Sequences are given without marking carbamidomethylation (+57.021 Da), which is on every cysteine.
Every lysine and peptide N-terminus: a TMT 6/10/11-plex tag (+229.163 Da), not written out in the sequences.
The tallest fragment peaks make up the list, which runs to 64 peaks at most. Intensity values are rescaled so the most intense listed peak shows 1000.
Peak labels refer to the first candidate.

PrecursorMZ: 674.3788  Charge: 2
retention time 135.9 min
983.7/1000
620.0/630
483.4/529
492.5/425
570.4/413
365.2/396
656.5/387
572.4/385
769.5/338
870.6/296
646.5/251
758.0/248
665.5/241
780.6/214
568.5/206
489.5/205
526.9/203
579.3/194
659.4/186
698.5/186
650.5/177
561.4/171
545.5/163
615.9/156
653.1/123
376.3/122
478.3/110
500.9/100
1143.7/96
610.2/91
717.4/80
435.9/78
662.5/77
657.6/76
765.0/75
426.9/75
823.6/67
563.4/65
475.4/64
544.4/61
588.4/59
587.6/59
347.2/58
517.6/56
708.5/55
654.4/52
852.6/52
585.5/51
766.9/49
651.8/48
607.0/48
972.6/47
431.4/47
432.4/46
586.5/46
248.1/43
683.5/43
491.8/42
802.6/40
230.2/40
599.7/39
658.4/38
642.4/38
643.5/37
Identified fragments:
365.2 → y3 +CSV
478.3 → y4 +L
579.3 → y5 +T
650.5 → y6 +A
585.5 → b3 +VQQ
698.5 → b4 +I
769.5 → b5 +A
870.6 → b6 +T
983.7 → b7 +L
1143.7 → b8 +C
347.2 → y3-18
561.4 → y5-18
568.5 → b3-17
852.6 → b6-18
665.5 → precursor-18(2+)
Interpretation: VQQIATLCSV (prob. 99%)
Modified residues: only the fixed ones; Formula: C55[13C]4H103N14[15N]O18S; Theoretical neutral mass: 1346.7431 Da; Explained intensity: 35%; Species: Homo sapiens; Observed mass: 1346.743 Da

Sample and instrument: The sample originates from Homo sapiens. Sample details: run type: fraction series; strain: Jurkat; material: cells; health: T-cell acute lymphoblastic leukemia cell line; time: 4 hours; tmt channels: vehicle (DMSO) x3, ALV1 1 µM, ALV2 1 µM; fraction: 21. enzyme=trypsin. Measured on Orbitrap Fusion Lumos (CID). Low-resolution MS/MS; allow 0.5 m/z on fragment masses.